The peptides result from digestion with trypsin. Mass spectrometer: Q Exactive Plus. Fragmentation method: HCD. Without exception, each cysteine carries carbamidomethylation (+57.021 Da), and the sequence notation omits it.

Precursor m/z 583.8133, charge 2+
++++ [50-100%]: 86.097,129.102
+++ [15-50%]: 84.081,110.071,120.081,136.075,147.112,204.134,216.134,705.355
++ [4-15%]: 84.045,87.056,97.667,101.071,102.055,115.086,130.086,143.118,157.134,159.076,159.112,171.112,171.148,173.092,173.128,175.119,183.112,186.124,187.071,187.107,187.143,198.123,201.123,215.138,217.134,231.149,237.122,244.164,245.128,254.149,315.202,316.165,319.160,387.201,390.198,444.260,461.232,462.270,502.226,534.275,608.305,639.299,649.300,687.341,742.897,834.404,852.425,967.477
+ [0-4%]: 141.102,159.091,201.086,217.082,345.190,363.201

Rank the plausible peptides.
VSKFPFAAN(+0.98)GK [99%]

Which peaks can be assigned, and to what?
- 84.081: imm K-NH3
- 120.081: imm F
- 129.102: y1-H2O
- 130.086: y1-NH3
- 147.112: y1
- 159.112: a2
- 186.124: y2-H2O
- 187.107: b2
- 204.134: y2
- 315.202: b3
- 316.165: int. PFA
- 319.160: y3
- 345.190: int. SKF-H2O
- 363.201: int. SKF
- 387.201: int. PFAA
- 390.198: y4
- 444.260: b4-H2O
- 461.232: y5
- 462.270: b4
- 502.226: int. PFAAN(+0.98)
- 534.275: y10++
- 608.305: y6
- 705.355: y7
- 852.425: y8

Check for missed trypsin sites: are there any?
Yes, 1: after K3.

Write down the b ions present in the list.
b2, b3 and b4.

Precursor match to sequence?
The mass error is -1.0 ppm, as the calculated m/z is 583.8139.

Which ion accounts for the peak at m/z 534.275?
m/z 534.275 is labelled y10++, which refers to the last 10 residues (SKFPFAANGK), charge 2+.